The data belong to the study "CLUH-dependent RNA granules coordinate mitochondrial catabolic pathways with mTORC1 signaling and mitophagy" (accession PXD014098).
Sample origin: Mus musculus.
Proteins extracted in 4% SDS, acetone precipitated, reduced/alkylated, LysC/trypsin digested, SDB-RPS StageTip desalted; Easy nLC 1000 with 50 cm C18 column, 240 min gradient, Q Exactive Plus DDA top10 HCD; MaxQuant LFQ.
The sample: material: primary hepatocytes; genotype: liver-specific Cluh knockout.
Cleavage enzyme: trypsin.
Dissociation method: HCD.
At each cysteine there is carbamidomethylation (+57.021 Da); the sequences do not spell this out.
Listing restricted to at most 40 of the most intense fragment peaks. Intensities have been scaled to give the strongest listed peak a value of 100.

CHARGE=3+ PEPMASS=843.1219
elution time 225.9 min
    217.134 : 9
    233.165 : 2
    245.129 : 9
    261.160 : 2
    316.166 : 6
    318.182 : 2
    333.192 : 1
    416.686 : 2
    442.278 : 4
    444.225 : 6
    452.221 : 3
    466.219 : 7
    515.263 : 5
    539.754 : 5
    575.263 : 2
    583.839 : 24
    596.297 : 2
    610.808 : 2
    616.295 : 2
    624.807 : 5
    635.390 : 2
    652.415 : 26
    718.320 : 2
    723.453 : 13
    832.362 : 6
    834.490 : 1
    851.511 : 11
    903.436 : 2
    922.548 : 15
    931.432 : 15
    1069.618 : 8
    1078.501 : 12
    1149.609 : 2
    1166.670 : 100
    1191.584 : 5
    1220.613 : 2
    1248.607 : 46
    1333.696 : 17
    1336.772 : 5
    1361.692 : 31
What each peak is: y(4) = 442.28, y(6) = 652.42, y(7) = 723.45, y(8) = 851.51, y(9) = 922.55, y(10) = 1069.62, y(11) = 1166.67, y(11)++ = 583.84, y(13) = 1336.77, b(6) = 718.32, b(7) = 832.36, b(7)++ = 416.69, b(8) = 931.43, b(8)++ = 466.22, b(9) = 1078.50, b(9)++ = 539.75, b(10) = 1191.58, b(10)++ = 596.30, b(11) = 1248.61, b(11)++ = 624.81, b(12) = 1361.69, y(6)-NH3 = 635.39, y(8)-NH3 = 834.49, b(11)-NH3++ = 616.30, a(8) = 903.44, a(11) = 1220.61, a(12) = 1333.70, internal-PF-CO = 217.13, internal-FL-CO = 233.17, internal-PF = 245.13, internal-FL = 261.16, internal-PFA = 316.17, internal-FLG = 318.18, internal-MVNV = 444.23, internal-PFAQA = 515.26
Peptide call: DTDRMVNVFLGIPFAQAPLGPLR (prob. 0.99)
PTMs: none; Formula: C115H183N31O31S; Intensity explained: 98%; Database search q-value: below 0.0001; Neutral mass: 2526.344 Da